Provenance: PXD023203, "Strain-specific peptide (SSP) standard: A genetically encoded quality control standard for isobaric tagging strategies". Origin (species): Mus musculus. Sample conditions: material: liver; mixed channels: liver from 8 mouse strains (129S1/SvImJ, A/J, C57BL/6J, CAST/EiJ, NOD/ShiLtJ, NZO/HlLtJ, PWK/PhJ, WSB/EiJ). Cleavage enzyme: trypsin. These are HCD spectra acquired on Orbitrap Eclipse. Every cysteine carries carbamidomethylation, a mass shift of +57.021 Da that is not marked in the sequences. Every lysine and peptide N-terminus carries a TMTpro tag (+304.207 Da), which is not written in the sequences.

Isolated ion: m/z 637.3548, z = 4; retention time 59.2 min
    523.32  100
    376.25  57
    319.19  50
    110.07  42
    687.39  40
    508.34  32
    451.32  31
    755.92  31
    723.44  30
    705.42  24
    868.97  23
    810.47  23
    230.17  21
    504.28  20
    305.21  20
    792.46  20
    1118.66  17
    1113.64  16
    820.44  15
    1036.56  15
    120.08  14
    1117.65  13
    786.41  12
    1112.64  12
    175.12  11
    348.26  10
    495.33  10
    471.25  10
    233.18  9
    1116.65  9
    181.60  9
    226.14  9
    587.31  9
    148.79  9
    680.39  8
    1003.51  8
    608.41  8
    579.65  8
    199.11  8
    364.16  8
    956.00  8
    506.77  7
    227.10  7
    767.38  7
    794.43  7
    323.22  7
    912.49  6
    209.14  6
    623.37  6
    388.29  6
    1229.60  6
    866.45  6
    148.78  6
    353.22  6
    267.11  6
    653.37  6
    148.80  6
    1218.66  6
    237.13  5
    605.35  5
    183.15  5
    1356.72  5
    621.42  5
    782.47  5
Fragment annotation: 451.32 = y1 +K | 508.34 = y2 +G | 623.37 = y3 +N(+0.98) | 680.39 = y4 +G | 794.43 = y5 +N | 687.39 = y10++ | 755.92 = y11++ +H | 504.28 = y11+++ | 868.97 = y13++ +PE | 579.65 = y13+++ | 912.49 = y14++ +S | 956.00 = y15++ +S | 376.25 = b1 +A | 523.32 = b2 +F | 723.44 = b4 +LS | 810.47 = b5 +S | 1036.56 = b7 +PE | 587.31 = b8++ +H | 820.44 = b12++ | 605.35 = y3-H2O | 705.42 = b4-H2O | 792.46 = b5-H2O | 348.26 = a1 | 495.33 = a2 | 608.41 = a3 | 782.47 = a5 | 199.11 = internal PE-CO | 209.14 = internal HV-CO | 227.10 = internal PE | 237.13 = internal HV | 267.11 = internal EH | 364.16 = internal PEH | 110.07 = imm H | 120.08 = imm F | 305.21 = intact tag
Likeliest peptide: AFLSSPEHVNRPINGN(+0.98)GK
How sure: 0.95
Mods: deamidation on N16 | Error: +0.1 ppm | Share of listed intensity explained: 69% | Backbone bonds with an ion: 13 of 17 | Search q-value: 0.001 | Observed mass: 2545.390 Da | Residues whose order the peaks leave open: P6-E7, V9-P12